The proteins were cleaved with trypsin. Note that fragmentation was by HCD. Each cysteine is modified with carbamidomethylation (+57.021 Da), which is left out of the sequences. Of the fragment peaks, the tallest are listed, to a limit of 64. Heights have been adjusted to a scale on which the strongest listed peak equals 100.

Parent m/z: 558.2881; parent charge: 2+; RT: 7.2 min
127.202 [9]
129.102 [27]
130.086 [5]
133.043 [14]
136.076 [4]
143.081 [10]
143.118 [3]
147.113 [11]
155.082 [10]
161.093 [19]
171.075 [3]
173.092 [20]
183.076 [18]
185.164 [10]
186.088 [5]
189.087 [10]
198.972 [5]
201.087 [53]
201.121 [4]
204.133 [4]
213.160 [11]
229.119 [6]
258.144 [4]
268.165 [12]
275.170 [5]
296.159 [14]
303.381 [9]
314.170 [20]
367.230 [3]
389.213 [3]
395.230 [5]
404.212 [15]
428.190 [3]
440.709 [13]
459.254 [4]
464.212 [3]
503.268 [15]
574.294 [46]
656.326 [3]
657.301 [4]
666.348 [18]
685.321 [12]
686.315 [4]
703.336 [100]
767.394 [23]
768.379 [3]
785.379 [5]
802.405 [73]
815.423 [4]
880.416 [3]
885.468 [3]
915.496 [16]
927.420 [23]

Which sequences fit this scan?
EAIVEANNQK, 99%

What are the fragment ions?
  147.113 y1
  275.170 y2
  389.213 y3
  574.294 y5
  703.336 y6
  802.405 y7
  915.496 y8
  201.087 b2
  314.170 b3
  129.102 y1-H2O
  130.086 y1-NH3
  258.144 y2-NH3
  685.321 y6-H2O
  686.315 y6-NH3
  785.379 y7-NH3
  183.076 b2-H2O
  296.159 b3-H2O
  395.230 b4-H2O
  173.092 a2
  185.164 int(IV-CO)
  186.088 int(AN)
  201.121 int(VE-CO)
  213.160 int(IV)
  229.119 int(VE)
  428.190 int(ANNQ)

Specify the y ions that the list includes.
y1, y2, y3, y5, y6, y7 and y8.

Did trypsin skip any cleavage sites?
No missed cleavages.